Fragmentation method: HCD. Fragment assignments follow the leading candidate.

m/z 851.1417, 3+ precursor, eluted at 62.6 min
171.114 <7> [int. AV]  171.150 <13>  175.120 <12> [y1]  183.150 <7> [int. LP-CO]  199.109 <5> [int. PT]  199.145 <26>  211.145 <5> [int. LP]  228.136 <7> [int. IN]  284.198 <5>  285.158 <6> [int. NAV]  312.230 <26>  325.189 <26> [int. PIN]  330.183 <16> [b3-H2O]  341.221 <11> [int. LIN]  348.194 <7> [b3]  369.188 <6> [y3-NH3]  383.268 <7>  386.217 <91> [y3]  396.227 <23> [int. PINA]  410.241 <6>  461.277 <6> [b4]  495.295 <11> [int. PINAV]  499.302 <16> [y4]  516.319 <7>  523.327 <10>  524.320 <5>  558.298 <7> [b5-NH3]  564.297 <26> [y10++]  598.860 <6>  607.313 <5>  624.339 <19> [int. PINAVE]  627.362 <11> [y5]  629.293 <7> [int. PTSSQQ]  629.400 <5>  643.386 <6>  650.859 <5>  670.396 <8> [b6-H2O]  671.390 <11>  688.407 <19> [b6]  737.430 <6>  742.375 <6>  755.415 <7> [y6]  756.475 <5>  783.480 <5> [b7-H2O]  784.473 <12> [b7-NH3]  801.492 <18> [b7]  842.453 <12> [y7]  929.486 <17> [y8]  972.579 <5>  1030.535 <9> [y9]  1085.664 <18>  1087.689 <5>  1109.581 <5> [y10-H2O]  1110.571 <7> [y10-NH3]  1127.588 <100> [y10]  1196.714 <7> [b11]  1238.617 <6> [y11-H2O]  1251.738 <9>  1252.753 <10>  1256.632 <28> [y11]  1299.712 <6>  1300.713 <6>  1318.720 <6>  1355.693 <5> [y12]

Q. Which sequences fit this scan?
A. FSLINLLPINAVEPTSSQQIPNR
Probability correct: 99%

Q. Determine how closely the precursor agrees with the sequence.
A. By calculation the m/z is 851.1341, which means an error of +8.9 ppm.

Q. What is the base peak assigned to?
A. The ion at m/z 1127.588 is y10, corresponding to the last 10 residues (PTSSQQIPNR), charge 1+.

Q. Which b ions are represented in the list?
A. b3, b4, b6, b7 and b11.

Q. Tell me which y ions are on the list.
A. y1, y3, y4, y5, y6, y7, y8, y9, y10, y11 and y12.